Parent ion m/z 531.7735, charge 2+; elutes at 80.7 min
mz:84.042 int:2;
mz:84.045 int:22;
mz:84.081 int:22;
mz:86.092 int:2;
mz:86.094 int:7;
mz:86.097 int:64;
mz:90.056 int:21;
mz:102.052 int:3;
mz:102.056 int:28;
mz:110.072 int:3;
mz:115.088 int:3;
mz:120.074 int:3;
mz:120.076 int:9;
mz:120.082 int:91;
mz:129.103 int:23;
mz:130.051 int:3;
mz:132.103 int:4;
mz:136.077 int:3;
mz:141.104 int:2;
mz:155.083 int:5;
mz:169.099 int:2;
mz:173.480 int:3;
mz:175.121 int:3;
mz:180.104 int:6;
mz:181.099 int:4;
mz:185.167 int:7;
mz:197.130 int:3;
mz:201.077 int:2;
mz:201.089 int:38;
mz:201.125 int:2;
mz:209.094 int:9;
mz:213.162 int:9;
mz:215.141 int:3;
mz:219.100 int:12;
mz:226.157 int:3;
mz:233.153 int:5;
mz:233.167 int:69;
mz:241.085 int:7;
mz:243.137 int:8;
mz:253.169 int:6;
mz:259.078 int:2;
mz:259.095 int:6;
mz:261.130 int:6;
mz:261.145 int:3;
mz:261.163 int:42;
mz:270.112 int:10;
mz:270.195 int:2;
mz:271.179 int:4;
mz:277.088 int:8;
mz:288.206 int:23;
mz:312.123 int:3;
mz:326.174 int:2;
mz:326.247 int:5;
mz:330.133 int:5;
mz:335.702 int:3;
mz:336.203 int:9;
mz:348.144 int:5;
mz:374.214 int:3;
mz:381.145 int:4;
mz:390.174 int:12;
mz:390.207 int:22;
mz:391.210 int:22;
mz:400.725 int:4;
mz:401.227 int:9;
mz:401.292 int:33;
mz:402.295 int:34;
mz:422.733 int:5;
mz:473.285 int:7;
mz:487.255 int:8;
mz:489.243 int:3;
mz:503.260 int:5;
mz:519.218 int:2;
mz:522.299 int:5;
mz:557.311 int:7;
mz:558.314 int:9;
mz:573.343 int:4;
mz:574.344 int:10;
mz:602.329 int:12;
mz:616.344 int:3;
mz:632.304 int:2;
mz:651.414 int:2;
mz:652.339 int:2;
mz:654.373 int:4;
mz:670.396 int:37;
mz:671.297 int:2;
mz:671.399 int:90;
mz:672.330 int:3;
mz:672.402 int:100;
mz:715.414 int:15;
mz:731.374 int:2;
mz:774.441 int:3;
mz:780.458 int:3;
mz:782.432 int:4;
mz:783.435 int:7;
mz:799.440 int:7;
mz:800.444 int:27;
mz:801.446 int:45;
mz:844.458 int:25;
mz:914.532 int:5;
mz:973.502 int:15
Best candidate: VLLM(ox)ELEEA (confidence 99%)
Modifications: oxidation on M4
Formula: C46H79N9O17S
Calculated monoisotopic mass: 1061.5315 Da
Matched intensity: 23%
Bond coverage: 7 of 8
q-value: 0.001
From protein: Nucleoprotein TPR (TPR, P12270)
Position in protein: 502-510
Species: Homo sapiens
Observed mass: 1061.532 Da
Peak labels: {"y1": 90.056, "y2": 219.100, "y3": 348.144, "b2": 213.162, "b3": 326.247, "b4": 473.285, "b5": 602.329, "b6": 715.414, "b7": 844.458, "b8": 973.502, "y2-H2O": 201.089, "y3-H2O": 330.133, "b6-CH4SO": 651.414, "b7-CH4SO": 780.458, "a2": 185.167, "Imm-E-H2O": 84.045, "Imm-L/I": 86.097, "Imm-E": 102.056}
Apparently also in the isolation window: FLEPGDLRL (2+, m/z 530.30): y1 132.103, b2 261.163, y2 288.206, b3 390.207, y3 401.292, y5 573.343, y6 670.396, y7 799.440

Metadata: Organism(s): Homo sapiens. Which protease was used? None; the peptides were measured undigested. Spectra were recorded on Orbitrap Fusion using HCD fragmentation.